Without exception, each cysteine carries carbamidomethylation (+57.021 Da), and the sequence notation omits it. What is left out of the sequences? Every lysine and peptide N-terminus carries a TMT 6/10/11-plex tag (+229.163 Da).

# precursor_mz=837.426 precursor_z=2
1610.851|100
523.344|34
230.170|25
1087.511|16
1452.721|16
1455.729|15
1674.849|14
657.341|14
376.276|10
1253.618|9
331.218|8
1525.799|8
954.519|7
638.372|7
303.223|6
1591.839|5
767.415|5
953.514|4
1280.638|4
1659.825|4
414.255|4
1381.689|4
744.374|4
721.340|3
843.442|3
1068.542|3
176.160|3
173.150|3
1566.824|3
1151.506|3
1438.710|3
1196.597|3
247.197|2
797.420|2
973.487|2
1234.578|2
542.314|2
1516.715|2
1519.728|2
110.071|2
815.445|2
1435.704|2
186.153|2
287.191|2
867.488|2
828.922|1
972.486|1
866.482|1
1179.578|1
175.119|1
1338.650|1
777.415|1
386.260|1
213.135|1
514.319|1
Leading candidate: TM[+15.9949]QDSVEDFK
Confidence: secure, 99%
Alternatives: none
PTMs: oxidation on M2
Theoretical neutral mass: 1672.8384 Da
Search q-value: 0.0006
Source protein: Keratin, type II cytoskeletal 4 (KRT4, P19013)
Location: 215-224
Species: Homo sapiens
Neutral mass: 1672.837 Da
Residues the ladder does not order: none
Ions assigned: 230.170 tag ion, 303.223 a(1), 331.218 b(1), 376.276 y(1), 414.255 b(2)-CH4SO, 523.344 y(2), 542.314 b(3)-CH4SO, 638.372 y(3), 657.341 b(4)-CH4SO, 721.340 b(4), 744.374 b(5)-CH4SO, 767.415 y(4), 843.442 b(6)-CH4SO, 866.482 y(5), 953.514 y(6), 972.486 b(7)-CH4SO, 1068.542 y(7), 1087.511 b(8)-CH4SO, 1151.506 b(8), 1179.578 y(8)-NH3, 1196.597 y(8), 1234.578 b(9)-CH4SO

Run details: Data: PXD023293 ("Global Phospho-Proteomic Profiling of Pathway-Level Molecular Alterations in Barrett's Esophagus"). The sample derives from Homo sapiens. Experimental condition: material: esophageal biopsy; multiplexed: Barrett's esophagus, paired adjacent normal and non-Barrett's control biopsies. The proteins had been digested by trypsin. Tandem mass spectra were obtained on Q Exactive HF-X. Peaks come from MaxQuant's processed lists, in which most multiply charged fragments are given as 1+.